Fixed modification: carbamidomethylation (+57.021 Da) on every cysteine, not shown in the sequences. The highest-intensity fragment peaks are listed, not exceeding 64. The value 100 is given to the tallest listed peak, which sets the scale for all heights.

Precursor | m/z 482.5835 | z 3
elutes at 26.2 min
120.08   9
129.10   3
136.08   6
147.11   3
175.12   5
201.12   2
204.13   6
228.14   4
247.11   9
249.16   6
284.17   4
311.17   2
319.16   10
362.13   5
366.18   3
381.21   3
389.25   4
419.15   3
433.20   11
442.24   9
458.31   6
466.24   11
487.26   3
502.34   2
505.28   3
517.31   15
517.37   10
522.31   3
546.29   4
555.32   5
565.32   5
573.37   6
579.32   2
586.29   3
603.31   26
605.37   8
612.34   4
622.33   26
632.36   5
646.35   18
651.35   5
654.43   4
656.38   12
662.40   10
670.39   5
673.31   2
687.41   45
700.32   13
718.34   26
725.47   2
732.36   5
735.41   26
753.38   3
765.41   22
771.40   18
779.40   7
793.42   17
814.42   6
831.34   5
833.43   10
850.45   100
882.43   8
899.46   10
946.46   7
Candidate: SLQAFQDTLSAHK
Match confidence: 0.90
Modified residues: none | Elemental formula: C63H100N18O21 | Monoisotopic mass: 1444.7310 Da | Matched intensity: 14% | Source protein: Uncharacterized protein (CHLRE_02g097650v5, A8I274) | Organism: Chlamydomonas reinhardtii | Precursor neutral mass: 1444.729 Da
Assignments: {"F immonium": 120.08, "y1-H2O": 129.10, "y1": 147.11, "b2": 201.12, "y2": 284.17, "b3-H2O": 311.17, "y4": 442.24, "y5": 555.32, "y6": 656.38, "y7-H2O": 753.38, "y7": 771.40, "y8-NH3": 882.43, "y8": 899.46}

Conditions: Sample organism: Chlamydomonas reinhardtii. Sample conditions: material: cells, membrane-enriched pellet; treatment: control (UV-B blocked); time: 16 h; medium: High Salt Medium. Digestion was done with trypsin. Source instrument: Q Exactive HF.